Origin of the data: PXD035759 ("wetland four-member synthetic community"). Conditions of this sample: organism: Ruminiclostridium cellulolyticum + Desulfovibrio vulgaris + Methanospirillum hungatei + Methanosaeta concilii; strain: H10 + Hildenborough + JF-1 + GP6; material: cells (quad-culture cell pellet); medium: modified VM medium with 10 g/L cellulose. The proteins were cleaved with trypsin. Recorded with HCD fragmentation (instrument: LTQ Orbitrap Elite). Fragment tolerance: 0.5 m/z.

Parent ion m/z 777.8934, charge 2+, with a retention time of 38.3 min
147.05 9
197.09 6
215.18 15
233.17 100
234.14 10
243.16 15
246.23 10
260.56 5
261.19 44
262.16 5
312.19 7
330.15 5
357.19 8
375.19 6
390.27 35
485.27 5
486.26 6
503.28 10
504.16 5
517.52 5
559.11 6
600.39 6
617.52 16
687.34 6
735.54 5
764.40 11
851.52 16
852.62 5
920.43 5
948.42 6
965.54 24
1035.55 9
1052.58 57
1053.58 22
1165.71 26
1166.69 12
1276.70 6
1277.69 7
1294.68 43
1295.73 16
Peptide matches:
1) FIELSNSFNQEVK (prob. 99%)
Mods: none
Chemical formula: C70H107N17O23
Error: -0.2 ppm
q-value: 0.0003
Protein match: Anthranilate phosphoribosyltransferase (trpD, B8I0U9)
Position in protein: 329-341
Ion assignments: 233.17 a2 | 1052.58 y9 | 261.19 b2 | 1294.68 y11 | 390.27 b3 | 1165.71 y10 | 965.54 y8 | 1053.58 y9 13C | 851.52 y7 | 617.52 y5 | 1295.73 y11 13C | 243.16 b2-H2O | 1166.69 y10 13C | 764.40 y6 | 246.23 y2 | 503.28 y4 or b4 | 1035.55 b9-NH3 or y9-NH3 | 147.05 y1 | 357.19 y3-H2O | 1277.69 y11-NH3 | 687.34 b6-NH3 | 600.39 y5-NH3 | 486.26 y4-NH3 | 375.19 y3 | 948.42 y8-NH3 | 1276.70 y11-H2O | 852.62 y7 13C | 920.43 b8-H2O